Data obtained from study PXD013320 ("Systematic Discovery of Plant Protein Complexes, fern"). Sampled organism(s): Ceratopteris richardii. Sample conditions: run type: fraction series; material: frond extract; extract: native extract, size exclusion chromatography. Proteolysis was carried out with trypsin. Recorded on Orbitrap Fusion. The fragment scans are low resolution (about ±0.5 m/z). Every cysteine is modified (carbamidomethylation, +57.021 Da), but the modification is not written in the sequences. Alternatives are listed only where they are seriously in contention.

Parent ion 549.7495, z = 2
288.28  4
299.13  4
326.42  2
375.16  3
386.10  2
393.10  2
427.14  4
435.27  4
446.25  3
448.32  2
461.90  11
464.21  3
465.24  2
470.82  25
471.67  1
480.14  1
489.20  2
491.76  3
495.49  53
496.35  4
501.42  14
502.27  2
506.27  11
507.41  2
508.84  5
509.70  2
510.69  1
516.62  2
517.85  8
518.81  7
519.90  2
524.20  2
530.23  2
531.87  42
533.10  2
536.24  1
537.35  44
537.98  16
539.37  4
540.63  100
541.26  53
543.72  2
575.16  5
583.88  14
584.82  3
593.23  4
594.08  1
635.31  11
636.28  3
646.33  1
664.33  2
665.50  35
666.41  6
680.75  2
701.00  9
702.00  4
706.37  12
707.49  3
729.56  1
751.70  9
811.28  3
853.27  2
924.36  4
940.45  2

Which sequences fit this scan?
* GTSM[Oxidation]AEAM[Oxidation]LR | near certain, 99%

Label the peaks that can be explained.
m/z 288.28: y2
m/z 375.16: b4-H2O
m/z 435.27: y3
m/z 446.25: b5-H2O
m/z 461.90: y8-H2O^2
m/z 464.21: b5
m/z 470.82: y8^2
m/z 489.20: y4-NH3
m/z 506.27: y4
m/z 507.41: y4 13C
m/z 540.63: precursor-H2O^2
m/z 575.16: b6-H2O
m/z 593.23: b6
m/z 594.08: b6 13C
m/z 635.31: y5
m/z 664.33: b7
m/z 706.37: y6
m/z 707.49: y6 13C
m/z 811.28: b8
m/z 853.27: y7
m/z 924.36: b9
m/z 940.45: y8

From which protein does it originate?
Acyl-coenzyme A oxidase (KP509_11G062900, A0A8T2TVZ3), residues 555 to 564.

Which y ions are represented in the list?
y2, y3, y4, y5, y6, y7 and y8.

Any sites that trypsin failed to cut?
There are none.